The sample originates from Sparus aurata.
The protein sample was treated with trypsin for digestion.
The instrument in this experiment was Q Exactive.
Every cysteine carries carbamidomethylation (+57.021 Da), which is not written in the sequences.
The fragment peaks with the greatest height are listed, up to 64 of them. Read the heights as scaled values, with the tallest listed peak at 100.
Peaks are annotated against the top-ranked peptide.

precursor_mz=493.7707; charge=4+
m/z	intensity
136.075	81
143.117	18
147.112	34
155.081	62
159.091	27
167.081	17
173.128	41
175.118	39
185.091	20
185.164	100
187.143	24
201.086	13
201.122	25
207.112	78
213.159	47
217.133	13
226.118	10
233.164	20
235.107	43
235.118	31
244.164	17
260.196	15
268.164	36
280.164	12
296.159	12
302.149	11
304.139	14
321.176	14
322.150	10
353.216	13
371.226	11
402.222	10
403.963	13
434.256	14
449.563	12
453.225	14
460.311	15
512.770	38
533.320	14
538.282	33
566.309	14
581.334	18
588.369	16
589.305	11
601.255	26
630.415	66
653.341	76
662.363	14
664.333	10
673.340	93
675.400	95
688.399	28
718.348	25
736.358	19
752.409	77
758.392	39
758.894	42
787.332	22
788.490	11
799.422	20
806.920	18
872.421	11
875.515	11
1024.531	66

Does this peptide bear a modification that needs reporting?
No, there is none to report.

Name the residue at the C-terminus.
R = arginine.

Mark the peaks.
y1 175.12, a2 185.16, b2 213.16, internal-PGL 268.16, internal-FPG 302.15, internal-PSH-H2O 304.14, internal-PSH 322.15, y14^4+ 403.96, y3 434.26, y8^2+ 512.77, y4 533.32, y14^3+ 538.28, internal-PGLPSH 589.31, y5 662.36, y11-H2O^2+ 664.33, y11^2+ 673.34, y13^2+ 758.39, y13^2+ 13C 758.89, y6 799.42, y14^2+ 806.92, y8 1024.53

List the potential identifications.
VIFPGLPSHPQHEVMKR
Assignment confidence: 99%